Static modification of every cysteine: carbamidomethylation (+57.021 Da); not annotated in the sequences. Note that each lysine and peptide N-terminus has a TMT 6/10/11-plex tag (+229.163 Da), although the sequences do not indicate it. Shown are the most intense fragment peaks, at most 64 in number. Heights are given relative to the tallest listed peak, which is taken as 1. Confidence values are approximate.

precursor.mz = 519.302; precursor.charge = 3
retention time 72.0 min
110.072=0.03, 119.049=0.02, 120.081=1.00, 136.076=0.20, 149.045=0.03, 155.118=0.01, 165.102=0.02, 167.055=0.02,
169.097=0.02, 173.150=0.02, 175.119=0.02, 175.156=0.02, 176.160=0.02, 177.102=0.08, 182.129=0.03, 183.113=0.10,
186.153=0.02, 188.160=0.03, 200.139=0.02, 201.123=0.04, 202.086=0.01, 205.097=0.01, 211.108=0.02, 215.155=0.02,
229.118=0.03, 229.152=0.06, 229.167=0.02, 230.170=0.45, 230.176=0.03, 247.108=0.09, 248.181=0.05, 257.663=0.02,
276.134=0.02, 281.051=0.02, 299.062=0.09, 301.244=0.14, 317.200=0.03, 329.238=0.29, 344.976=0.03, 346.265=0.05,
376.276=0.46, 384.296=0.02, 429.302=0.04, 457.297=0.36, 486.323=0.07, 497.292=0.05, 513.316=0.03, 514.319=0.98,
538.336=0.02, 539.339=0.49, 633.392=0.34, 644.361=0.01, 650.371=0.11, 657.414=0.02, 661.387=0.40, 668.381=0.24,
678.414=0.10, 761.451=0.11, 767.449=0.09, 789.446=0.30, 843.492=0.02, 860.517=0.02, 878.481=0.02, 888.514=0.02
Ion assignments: immonium F 120.08 | b3 514.32 | y2 539.34 | y1 376.28 | tag ion 230.17 | b4 661.39 | b2 457.30 | a4 633.39 | b5 789.45 | b1 329.24 | y3 668.38 | immonium Y 136.08 | a1 301.24 | a5 761.45 | y3-H2O 650.37 | y4 767.45 | int. GF-CO 177.10 | a3 486.32 | b3-NH3 497.29 | int. VE-CO 201.12 | a2 429.30 | int. VE 229.12 | b6 888.51 | int. FQ 276.13 | y5-NH3 878.48 | int. VE-H2O 211.11 | a6 860.52 | int. GF 205.10 | b4-NH3 644.36
Match: VQGFQVEYK [99%]
Molecular formula: C67[13C]8H116N14[15N]2O19
Theoretical neutral mass: 1554.8812 Da
Matched intensity: 85%
Bonds covered: 8 of 8
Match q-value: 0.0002
Taxon: Homo sapiens

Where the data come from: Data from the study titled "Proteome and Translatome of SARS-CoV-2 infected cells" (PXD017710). The sample under study is from Homo sapiens. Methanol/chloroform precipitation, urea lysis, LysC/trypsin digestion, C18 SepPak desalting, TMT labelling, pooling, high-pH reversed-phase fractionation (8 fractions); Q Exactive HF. The sample: run type: fraction series; material: cells; fraction: 5. Proteolytic enzyme: trypsin. Peptides were fragmented with HCD and the spectra were recorded on Q Exactive HF.